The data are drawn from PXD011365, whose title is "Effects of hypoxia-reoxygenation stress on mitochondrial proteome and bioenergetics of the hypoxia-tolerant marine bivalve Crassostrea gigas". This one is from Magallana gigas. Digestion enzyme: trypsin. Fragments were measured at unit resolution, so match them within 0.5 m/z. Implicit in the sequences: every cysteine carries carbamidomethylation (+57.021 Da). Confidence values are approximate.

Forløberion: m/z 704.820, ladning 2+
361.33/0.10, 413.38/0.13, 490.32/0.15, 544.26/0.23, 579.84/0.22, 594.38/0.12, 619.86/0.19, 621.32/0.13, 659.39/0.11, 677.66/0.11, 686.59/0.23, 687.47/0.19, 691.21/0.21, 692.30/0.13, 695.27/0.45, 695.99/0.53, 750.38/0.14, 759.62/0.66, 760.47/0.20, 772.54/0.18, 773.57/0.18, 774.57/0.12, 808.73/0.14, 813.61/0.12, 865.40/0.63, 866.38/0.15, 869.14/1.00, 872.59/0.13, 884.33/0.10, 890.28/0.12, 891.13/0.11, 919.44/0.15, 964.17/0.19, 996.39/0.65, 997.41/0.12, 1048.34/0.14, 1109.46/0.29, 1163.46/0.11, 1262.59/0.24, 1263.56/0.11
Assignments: y_3 361.33 | b_4 413.38 | y_4 490.32 | b_5 544.26 | y_10^2+ 619.86 | y_5 621.32 | b_6 659.39 | parent-18^2+ 695.99 | y_6 750.38 | y_7 865.40 | y_7 isotope 866.38 | b_8 919.44 | y_8 996.39 | y_8 isotope 997.41 | b_9 1048.34 | y_9 1109.46 | b_10 1163.46 | b_11 1262.59 | b_11 isotope 1263.56
Call: GLEIMDEMEDVK - almost certain, 99%
Matched intensity: 47%
Cleavages seen: 10 of 11
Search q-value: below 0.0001